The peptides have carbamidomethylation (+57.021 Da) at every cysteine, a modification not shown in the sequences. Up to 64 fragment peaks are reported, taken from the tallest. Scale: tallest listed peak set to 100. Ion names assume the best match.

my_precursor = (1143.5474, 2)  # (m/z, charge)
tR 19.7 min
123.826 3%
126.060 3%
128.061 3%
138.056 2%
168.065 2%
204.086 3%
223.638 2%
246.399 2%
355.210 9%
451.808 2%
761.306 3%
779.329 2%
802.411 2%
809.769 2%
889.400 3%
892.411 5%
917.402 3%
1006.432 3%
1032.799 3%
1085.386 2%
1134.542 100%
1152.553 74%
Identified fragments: {"y10+": 1134.542, "b9+": 1152.553}
Assignment: HSLHHYTYLPDAM[+15.9949]DLELSK
Assignment confidence: tentative, 60%
Next best: none in contention

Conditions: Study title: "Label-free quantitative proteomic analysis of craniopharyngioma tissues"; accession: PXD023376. The sample comes from Homo sapiens. The sample: material: tumor tissue; clinical group: adamantinomatous craniopharyngioma. Enzymatic digestion was performed using trypsin. Tandem mass spectra were obtained on Q Exactive Plus by means of HCD fragmentation.